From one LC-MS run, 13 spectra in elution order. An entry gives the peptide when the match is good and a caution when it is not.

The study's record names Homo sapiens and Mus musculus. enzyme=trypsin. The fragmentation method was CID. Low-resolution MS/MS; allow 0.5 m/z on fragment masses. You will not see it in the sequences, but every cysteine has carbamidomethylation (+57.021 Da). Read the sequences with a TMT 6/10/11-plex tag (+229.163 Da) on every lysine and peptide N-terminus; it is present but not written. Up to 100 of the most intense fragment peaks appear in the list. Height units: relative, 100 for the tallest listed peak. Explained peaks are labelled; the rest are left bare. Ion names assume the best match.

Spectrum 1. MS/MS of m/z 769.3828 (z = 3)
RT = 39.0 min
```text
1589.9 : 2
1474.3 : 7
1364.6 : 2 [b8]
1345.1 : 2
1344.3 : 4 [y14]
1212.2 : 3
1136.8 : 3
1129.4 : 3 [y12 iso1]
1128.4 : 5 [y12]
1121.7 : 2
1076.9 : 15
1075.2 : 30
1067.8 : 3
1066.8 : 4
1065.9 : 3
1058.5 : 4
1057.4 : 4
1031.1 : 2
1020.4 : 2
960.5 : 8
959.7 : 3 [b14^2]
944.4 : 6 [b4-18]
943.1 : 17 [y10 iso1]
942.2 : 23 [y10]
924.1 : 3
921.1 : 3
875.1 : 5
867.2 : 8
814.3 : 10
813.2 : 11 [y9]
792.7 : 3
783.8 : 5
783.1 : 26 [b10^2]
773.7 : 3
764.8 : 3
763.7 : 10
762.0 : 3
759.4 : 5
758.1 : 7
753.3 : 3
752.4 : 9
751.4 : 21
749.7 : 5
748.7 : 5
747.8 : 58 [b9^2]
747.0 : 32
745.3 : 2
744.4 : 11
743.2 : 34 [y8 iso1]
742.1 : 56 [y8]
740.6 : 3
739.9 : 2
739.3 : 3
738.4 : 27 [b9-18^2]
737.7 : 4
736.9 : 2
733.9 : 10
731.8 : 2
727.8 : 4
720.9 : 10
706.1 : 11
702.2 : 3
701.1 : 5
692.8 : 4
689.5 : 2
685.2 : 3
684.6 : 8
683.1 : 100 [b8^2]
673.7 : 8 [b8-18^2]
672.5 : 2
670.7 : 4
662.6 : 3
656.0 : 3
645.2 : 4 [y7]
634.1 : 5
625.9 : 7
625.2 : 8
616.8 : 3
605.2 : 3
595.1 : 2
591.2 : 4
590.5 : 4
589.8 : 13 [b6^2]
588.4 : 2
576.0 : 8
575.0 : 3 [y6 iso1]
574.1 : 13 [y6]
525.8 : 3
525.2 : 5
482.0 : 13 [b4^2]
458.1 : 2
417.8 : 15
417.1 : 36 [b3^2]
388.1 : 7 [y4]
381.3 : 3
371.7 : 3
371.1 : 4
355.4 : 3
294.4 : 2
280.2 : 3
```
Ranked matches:
#1 KMDESEAN[Deamidated]EAPAGEAAAR, 0.99
Calculated mass: 2305.1262 Da
Intensity explained: 52%
Protein match: Oxidation resistance protein 1 (Oxr1, Q4KMM3)

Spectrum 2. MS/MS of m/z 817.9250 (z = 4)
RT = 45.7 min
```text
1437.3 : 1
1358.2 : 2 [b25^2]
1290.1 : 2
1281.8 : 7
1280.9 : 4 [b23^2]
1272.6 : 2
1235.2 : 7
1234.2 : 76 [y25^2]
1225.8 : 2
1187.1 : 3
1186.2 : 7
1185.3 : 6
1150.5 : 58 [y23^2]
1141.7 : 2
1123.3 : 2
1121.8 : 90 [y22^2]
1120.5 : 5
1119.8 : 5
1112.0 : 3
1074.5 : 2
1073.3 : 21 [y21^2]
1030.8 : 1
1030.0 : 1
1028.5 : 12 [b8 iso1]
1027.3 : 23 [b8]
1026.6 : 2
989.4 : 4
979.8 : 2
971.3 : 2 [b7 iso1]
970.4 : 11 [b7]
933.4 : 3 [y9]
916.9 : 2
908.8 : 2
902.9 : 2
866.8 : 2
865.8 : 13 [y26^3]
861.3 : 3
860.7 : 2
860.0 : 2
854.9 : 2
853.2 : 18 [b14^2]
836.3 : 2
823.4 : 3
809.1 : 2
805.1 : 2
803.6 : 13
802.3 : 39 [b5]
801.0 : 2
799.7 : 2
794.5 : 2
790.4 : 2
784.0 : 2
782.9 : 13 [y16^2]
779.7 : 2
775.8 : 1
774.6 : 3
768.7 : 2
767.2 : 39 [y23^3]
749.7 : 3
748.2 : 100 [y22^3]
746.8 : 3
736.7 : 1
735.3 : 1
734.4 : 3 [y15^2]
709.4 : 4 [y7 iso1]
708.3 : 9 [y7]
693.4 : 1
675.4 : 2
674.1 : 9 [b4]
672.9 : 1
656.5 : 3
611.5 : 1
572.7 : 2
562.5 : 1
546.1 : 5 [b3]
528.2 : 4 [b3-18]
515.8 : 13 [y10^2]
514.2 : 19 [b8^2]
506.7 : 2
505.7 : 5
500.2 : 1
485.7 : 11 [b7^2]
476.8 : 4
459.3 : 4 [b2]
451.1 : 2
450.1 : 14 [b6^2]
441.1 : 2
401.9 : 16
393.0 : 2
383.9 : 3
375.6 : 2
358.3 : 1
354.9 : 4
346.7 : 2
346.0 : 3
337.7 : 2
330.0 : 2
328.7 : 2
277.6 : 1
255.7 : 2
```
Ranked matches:
#1 QTSQQPAGPPAQQRPPPQ[Deamidated]GGPPQPGPGPQR, 0.60
#2 QTSQQPAGPPAQQ[Deamidated]RPPPQGGPPQPGPGPQR, 0.15
#3 QTSQQPAGPPAQ[Deamidated]QRPPPQGGPPQPGPGPQR, 0.10

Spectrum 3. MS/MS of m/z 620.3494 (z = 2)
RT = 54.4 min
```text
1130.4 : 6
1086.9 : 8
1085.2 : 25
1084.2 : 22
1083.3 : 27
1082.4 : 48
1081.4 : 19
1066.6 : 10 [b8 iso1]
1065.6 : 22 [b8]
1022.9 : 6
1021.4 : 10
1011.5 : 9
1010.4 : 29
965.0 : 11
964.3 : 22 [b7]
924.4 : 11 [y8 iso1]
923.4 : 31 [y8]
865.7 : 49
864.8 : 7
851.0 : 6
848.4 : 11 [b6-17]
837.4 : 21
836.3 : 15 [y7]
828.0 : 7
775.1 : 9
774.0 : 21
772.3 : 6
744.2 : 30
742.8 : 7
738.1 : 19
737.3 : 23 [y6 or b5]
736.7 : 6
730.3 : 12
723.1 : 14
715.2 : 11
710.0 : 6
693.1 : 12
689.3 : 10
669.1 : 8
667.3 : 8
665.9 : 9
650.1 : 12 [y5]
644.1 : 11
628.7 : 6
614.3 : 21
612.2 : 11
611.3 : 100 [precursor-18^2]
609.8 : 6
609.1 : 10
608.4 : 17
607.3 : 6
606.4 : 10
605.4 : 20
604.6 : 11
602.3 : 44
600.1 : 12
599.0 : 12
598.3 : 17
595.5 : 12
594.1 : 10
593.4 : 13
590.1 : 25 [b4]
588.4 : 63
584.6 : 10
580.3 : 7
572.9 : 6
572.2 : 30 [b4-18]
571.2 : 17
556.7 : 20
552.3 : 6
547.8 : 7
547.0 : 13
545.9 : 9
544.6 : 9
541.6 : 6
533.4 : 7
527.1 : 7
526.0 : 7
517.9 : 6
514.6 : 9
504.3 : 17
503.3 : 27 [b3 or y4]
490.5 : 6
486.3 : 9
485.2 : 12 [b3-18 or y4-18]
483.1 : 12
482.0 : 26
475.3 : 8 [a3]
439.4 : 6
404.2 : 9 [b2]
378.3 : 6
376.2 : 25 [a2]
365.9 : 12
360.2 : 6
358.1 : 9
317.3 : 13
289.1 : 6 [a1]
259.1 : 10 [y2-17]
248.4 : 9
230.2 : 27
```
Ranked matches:
#1 SSVSFQVTR, 0.99
Calculated mass: 1238.6822 Da
Intensity explained: 27%
Protein match: Cell adhesion molecule 3 (Cadm3, Q99N28)

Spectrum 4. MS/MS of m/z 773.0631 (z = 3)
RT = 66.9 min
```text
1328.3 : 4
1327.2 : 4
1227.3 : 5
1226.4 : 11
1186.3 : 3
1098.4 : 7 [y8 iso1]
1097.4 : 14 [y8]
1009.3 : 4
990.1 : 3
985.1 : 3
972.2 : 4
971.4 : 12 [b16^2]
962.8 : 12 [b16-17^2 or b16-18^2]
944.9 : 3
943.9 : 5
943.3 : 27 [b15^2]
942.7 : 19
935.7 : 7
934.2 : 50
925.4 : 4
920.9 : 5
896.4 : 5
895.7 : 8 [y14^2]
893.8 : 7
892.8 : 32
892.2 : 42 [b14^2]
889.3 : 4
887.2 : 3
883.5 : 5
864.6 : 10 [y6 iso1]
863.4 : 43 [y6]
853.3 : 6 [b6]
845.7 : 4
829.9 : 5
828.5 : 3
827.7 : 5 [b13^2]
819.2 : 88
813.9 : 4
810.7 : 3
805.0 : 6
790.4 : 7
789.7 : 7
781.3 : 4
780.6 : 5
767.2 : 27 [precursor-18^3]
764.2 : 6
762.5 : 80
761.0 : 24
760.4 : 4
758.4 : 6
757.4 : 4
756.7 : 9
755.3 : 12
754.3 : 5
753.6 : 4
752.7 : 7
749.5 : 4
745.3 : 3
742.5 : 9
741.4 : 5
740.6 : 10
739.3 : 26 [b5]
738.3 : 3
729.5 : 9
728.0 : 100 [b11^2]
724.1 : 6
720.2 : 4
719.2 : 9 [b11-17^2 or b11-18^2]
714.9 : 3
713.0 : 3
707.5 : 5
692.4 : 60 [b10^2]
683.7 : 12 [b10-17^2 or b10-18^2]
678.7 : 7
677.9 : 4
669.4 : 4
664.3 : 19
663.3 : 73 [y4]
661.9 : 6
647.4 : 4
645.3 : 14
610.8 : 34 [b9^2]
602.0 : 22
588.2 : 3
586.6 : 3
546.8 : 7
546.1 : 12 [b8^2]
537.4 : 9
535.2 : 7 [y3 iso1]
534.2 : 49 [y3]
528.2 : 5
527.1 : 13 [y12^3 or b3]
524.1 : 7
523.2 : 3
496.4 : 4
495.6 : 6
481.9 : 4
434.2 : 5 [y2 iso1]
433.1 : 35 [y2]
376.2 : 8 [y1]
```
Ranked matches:
#1 APEPN[Deamidated]NHTEYASIETGK, 0.50
#2 APEPNN[Deamidated]HTEYASIETGK, 0.45

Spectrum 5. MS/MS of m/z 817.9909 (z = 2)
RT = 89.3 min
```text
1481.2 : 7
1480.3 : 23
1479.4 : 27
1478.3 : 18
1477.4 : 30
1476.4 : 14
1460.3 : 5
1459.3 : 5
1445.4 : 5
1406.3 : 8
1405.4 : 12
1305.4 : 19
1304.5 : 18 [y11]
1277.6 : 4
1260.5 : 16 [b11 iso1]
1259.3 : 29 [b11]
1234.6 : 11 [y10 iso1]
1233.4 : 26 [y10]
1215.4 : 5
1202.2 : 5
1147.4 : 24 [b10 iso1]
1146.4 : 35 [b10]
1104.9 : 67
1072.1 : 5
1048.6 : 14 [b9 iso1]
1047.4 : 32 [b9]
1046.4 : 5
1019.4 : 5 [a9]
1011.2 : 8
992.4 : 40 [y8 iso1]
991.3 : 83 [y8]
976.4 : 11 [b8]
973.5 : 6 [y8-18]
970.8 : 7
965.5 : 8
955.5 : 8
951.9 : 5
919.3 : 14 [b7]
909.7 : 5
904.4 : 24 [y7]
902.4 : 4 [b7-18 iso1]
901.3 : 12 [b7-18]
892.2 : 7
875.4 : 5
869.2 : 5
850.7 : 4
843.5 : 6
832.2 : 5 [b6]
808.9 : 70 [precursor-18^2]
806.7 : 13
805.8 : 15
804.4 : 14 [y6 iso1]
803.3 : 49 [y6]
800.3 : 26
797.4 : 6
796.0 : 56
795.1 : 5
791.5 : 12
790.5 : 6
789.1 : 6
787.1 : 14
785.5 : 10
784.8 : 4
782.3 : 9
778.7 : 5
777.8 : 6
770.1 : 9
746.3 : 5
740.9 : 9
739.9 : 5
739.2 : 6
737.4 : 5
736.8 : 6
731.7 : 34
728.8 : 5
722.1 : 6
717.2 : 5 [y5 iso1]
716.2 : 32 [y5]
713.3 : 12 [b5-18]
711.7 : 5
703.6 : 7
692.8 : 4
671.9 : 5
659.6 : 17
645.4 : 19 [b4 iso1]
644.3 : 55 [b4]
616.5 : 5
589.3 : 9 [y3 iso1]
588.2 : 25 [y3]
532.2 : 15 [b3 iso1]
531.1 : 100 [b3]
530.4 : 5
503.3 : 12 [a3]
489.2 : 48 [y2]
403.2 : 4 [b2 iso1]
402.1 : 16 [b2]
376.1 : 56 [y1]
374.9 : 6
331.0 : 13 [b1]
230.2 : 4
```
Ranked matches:
#1 TAEISTSGAVLK, 0.99
Calculated mass: 1633.9656 Da
Intensity explained: 59%

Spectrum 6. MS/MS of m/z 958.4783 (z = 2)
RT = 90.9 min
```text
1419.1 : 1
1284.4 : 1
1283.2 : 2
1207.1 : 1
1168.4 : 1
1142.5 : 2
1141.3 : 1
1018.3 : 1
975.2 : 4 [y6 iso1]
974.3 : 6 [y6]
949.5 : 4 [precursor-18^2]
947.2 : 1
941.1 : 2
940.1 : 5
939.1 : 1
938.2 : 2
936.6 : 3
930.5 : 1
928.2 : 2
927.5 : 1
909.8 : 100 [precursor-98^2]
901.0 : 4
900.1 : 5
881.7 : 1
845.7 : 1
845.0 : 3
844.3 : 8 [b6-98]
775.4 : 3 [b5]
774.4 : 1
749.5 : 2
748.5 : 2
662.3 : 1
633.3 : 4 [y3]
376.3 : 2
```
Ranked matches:
#1 TVTMIS[Phospho]PEDEQK, 0.99
Calculated mass: 1914.9415 Da
Intensity explained: 71%

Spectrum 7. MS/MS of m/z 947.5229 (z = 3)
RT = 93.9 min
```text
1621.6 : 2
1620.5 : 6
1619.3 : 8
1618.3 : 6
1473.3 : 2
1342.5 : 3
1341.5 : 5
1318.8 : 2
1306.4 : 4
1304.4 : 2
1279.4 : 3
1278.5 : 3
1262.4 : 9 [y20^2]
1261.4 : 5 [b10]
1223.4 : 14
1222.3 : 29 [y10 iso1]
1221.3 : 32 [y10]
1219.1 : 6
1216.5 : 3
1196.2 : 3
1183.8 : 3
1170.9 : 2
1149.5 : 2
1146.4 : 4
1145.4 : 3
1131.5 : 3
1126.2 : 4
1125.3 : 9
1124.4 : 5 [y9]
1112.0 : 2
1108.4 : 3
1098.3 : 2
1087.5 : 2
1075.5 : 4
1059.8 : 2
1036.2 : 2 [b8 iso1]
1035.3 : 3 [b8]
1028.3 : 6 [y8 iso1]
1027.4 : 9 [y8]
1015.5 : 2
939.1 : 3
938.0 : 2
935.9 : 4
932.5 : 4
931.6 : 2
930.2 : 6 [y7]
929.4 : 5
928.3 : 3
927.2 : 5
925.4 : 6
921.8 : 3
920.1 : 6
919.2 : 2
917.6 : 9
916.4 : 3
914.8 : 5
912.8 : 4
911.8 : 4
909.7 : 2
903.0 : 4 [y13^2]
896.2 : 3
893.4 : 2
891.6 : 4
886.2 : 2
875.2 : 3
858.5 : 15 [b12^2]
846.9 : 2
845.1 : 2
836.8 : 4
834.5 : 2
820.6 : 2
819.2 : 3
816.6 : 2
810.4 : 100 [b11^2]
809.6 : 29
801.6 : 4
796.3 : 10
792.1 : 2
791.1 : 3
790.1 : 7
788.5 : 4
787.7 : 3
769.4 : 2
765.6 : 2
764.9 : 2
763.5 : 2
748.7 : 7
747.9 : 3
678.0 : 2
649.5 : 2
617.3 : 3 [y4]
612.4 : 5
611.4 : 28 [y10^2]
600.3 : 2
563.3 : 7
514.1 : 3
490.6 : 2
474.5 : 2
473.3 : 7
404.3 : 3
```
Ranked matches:
#1 SSPCSTGEILKPPPPSEGSPK at M+1, 0.99
Calculated mass: 2838.5406 Da
Intensity explained: 43%
Protein match: Calmodulin-regulated spectrin-associated protein 3 (Camsap3, Q80VC9)

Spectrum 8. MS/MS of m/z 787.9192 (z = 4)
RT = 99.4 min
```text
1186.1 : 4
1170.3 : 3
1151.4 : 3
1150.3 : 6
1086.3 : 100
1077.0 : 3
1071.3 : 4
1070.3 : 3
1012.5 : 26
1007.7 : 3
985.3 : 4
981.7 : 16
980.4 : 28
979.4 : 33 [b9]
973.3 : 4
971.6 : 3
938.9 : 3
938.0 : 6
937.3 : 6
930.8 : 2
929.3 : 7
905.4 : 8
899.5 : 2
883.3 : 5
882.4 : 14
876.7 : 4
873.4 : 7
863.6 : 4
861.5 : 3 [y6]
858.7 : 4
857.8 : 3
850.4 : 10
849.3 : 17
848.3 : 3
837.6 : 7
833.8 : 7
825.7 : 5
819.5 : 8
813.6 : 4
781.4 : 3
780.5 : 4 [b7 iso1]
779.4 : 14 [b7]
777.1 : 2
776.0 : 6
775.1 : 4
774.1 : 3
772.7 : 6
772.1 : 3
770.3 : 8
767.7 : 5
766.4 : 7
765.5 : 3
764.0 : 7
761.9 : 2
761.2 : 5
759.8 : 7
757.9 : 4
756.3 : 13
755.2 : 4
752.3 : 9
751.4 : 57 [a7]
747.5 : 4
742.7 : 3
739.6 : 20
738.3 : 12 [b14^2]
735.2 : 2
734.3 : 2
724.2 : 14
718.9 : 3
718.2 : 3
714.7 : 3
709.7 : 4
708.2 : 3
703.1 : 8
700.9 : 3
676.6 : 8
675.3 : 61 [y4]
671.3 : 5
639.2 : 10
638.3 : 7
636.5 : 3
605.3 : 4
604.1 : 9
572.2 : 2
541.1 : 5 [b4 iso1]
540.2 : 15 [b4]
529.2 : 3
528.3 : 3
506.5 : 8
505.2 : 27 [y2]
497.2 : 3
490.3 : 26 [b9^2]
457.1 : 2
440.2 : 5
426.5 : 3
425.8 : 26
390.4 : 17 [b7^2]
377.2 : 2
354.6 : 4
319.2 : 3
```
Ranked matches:
#1 APAAPAAAEPQAEAPAAAASSEQSVAVKE, 0.99
Calculated mass: 3147.6454 Da
Intensity explained: 30%
Protein match: Brain acid soluble protein 1 (Basp1, Q91XV3)

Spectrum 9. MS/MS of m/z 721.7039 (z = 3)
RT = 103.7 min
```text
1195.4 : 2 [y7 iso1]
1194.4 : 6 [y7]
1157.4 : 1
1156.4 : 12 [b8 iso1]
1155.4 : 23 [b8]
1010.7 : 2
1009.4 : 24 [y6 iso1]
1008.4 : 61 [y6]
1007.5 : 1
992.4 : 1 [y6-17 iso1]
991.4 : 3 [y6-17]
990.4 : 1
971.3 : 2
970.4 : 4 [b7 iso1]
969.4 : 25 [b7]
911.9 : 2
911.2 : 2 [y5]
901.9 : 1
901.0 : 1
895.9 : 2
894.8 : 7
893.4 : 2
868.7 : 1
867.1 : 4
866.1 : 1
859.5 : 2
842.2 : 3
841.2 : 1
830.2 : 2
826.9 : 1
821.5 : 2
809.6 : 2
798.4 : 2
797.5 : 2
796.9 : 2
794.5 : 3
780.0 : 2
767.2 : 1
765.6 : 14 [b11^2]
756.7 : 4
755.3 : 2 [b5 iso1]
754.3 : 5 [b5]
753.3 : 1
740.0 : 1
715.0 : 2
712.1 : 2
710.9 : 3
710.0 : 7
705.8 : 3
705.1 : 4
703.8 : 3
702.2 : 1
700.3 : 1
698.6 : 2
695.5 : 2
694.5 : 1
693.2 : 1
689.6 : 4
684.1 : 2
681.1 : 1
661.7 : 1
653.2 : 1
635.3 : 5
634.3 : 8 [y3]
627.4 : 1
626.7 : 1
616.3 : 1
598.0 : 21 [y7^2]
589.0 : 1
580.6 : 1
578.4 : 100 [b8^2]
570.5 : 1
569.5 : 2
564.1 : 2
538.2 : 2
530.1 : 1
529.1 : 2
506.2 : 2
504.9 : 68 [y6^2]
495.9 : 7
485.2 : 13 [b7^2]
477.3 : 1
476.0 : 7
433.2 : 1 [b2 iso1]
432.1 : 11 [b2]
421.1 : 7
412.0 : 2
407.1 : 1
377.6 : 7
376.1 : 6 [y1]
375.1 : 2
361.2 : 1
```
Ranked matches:
#1 MAPPQSQWPNYEEK, 0.99
Calculated mass: 2162.0872 Da
Intensity explained: 72%
Protein match: Afadin (Afdn, Q9QZQ1)

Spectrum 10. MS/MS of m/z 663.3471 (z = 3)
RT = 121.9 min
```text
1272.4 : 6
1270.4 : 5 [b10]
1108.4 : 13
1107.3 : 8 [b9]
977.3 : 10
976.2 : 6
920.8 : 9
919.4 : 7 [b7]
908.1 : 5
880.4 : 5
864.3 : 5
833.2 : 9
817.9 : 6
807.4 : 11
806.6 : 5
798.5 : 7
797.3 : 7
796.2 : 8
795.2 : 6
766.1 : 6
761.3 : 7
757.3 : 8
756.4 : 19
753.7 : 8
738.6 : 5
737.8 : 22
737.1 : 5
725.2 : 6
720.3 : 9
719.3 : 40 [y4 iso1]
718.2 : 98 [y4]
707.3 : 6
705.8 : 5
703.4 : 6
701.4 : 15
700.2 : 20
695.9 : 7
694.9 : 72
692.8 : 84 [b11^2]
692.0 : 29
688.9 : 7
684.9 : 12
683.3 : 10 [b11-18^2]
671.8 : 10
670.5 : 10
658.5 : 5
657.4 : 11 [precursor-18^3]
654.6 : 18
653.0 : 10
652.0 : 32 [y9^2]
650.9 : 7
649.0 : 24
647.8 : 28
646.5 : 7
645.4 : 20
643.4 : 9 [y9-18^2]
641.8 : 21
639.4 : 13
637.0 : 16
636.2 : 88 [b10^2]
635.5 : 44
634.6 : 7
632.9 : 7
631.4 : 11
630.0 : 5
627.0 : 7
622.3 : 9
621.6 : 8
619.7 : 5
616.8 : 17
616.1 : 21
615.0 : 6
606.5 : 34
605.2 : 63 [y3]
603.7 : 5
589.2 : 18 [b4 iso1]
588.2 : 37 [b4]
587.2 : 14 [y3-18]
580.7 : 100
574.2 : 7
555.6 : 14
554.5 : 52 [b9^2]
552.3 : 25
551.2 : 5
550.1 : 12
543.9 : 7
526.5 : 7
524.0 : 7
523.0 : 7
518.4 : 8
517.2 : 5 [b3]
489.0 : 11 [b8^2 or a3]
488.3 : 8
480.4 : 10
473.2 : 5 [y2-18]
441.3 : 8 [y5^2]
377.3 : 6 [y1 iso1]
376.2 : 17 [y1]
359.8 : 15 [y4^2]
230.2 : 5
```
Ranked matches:
#1 GTEAPFSGMYLNN[Deamidated]K, 0.20
#2 GTEAPFSGMYLN[Deamidated]NK, 0.15

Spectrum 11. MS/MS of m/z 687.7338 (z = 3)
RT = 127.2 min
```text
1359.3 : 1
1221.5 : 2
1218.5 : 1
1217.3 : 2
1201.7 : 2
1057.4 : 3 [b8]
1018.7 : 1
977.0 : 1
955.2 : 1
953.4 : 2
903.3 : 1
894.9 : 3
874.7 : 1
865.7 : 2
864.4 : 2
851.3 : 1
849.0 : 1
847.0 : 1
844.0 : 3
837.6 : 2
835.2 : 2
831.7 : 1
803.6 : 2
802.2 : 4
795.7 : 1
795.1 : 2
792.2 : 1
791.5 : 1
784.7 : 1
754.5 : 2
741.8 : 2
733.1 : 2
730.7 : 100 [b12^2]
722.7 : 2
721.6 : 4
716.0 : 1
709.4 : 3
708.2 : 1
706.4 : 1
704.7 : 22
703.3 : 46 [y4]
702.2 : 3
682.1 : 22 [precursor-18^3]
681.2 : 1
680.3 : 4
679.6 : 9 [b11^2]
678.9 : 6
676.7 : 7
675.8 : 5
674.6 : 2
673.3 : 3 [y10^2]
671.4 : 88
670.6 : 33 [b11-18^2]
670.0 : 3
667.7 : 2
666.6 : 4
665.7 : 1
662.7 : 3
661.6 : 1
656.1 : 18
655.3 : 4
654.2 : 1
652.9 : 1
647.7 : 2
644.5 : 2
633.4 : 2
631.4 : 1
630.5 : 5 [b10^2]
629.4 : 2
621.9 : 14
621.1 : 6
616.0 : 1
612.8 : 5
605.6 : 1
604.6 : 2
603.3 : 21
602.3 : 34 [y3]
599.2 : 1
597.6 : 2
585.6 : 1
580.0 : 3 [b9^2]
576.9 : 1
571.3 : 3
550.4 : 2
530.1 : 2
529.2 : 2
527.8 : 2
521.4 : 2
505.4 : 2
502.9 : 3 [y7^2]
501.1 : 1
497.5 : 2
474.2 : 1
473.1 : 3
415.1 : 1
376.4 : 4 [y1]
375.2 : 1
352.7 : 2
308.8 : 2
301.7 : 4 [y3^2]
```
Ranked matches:
#1 GISQTN[Deamidated]LITTVTPEK, 0.70
#2 GISQ[Deamidated]TNLITTVTPEK, 0.25

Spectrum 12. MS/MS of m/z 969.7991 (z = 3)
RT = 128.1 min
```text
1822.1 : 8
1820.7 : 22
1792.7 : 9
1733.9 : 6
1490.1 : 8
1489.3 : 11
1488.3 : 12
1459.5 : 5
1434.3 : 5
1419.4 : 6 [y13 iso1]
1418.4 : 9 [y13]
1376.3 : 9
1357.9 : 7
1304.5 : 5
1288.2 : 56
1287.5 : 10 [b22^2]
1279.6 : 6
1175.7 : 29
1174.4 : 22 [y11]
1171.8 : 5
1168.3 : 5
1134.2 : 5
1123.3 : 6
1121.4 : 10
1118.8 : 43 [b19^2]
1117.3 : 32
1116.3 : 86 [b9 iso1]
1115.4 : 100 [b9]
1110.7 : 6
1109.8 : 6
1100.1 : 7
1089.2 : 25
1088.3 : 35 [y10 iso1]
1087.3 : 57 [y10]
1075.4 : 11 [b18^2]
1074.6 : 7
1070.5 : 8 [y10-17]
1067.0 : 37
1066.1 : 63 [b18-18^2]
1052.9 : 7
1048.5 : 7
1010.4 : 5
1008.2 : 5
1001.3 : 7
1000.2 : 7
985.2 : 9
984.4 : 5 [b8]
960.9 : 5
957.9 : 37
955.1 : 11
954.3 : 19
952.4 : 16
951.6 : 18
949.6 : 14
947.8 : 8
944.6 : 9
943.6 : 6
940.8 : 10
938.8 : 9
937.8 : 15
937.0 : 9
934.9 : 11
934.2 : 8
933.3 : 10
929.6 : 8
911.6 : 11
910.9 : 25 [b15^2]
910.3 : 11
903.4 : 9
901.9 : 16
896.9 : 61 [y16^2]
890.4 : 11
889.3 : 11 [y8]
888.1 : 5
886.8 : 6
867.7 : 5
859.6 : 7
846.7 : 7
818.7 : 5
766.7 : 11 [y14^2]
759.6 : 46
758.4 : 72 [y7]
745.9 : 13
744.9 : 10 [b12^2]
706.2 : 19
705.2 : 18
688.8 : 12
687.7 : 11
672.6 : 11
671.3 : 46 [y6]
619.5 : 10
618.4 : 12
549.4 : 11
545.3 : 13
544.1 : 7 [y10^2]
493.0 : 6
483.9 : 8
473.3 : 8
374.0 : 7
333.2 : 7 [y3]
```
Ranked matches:
#1 GPPEGSETMPYIDESPTMSPQLSAR at M+1, 0.90
Calculated mass: 2905.3677 Da
Intensity explained: 43%

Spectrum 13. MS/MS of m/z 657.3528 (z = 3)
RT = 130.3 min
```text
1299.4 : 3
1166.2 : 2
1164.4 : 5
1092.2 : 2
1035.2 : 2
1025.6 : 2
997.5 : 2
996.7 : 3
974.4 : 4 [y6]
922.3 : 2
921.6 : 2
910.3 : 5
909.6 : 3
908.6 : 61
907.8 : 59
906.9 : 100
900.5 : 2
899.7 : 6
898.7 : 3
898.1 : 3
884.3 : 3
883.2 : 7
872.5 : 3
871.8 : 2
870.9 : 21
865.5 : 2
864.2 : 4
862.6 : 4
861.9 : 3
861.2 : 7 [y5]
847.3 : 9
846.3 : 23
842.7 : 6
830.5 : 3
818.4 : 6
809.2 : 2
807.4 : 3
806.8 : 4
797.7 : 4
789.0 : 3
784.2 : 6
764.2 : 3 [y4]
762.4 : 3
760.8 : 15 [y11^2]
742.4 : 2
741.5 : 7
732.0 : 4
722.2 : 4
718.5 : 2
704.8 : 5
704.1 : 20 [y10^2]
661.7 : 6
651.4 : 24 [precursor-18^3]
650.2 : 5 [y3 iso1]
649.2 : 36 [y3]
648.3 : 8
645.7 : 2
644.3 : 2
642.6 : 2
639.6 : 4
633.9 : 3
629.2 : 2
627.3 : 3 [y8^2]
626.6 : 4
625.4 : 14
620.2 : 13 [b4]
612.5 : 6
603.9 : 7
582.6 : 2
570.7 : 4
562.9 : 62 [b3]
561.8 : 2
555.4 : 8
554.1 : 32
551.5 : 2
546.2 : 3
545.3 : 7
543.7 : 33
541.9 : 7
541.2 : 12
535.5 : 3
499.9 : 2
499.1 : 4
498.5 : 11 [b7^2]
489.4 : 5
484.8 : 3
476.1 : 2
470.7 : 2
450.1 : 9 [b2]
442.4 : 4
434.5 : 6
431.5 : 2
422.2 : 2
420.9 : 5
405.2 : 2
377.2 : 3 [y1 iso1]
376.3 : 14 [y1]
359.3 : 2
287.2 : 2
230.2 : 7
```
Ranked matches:
#1 GYLGPEQLPDCLK plus a sodium ion in place of a proton (+21.982 Da), site not determined, 0.90